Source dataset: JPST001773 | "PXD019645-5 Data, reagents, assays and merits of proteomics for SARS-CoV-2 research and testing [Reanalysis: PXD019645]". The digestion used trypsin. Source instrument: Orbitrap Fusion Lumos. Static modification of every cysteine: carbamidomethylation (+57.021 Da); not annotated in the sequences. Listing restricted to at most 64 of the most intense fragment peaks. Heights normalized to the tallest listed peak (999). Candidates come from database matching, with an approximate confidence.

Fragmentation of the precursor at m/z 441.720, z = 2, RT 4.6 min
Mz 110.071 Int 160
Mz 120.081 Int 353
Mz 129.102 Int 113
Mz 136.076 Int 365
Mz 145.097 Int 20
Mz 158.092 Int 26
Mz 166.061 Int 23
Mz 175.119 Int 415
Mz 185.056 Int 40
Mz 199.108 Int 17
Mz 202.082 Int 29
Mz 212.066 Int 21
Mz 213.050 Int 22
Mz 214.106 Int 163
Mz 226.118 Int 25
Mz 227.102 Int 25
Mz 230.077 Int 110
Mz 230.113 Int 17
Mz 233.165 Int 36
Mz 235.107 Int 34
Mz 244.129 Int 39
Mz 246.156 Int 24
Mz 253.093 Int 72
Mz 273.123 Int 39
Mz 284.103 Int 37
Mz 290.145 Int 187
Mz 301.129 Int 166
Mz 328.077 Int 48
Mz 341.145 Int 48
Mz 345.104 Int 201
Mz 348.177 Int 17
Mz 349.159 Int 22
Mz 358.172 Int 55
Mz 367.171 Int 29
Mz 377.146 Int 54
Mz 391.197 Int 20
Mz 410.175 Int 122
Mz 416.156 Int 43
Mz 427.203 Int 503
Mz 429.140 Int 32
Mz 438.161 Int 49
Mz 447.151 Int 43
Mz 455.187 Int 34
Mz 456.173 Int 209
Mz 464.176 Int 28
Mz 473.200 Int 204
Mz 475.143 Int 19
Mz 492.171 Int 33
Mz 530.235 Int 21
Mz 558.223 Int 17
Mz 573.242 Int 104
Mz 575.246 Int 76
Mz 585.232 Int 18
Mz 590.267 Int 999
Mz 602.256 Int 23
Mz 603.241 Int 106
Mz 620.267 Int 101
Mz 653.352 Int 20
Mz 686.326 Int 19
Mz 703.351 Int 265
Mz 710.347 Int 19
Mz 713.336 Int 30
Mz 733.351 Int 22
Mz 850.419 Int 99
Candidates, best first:
- TAAFTDTR - 0.55
- TAAFTTDR - 0.05
Two adjacent residues could be the other way round.
Marked peaks for the first candidate: 175.119 = y1; 710.347 = y6; 244.129 = b3; 391.197 = b4; 158.092 = y1-NH3; 226.118 = b3-H2O; 145.097 = a2; 120.081 = imm F